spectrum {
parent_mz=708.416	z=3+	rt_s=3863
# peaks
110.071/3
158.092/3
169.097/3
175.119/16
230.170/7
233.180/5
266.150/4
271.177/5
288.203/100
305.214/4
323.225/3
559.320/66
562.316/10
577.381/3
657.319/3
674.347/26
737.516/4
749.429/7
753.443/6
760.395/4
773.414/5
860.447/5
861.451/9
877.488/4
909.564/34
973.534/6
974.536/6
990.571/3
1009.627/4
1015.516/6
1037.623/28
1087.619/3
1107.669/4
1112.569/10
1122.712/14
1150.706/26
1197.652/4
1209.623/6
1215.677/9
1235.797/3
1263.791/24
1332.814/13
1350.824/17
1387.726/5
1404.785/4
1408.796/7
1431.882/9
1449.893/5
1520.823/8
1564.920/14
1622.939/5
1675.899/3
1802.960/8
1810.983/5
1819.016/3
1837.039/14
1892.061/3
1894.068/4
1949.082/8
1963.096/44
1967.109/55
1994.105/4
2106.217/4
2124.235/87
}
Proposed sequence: [TMTpro]-K[TMTpro]GDQILSVN[Deamidated]GVDLR, almost certain
Modifications: a TMTpro tag on the N-terminus, a TMTpro tag on K1 and deamidation on N9; Chemical formula: C80[13C]14H161N21[15N]4O29; Calculated monoisotopic mass: 2122.2243 Da; Intensity explained: 54%; Backbone bonds with an ion: 10 of 13
Fragment annotation: 175.119 [y1] | 288.203 [y2] | 559.320 [y5] | 674.347 [y6] | 773.414 [y7] | 860.447 [y8] | 973.534 [y9] | 737.516 [b1] | 909.564 [b3] | 1037.623 [b4] | 1150.706 [b5] | 1263.791 [b6] | 1350.824 [b7] | 1449.893 [b8] | 1564.920 [b9] | 158.092 [y1-NH3] | 271.177 [y2-NH3] | 657.319 [y6-NH3] | 1197.652 [y11-NH3] | 1332.814 [b7-H2O] | 1431.882 [b8-H2O] | 1819.016 [b12-NH3] | 1009.627 [a4] | 1122.712 [a5] | 1235.797 [a6] | 305.214 [cleaved tag] | 974.536 [y9 iso1]

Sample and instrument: Sample from Rattus norvegicus. Experimental condition: material: hippocampus; time: aged (70 weeks old at start); tmt mix: ethanol gavage and water gavage rats; fraction: 2. Digestion enzyme: trypsin. For these measurements the instrument was Q Exactive HF.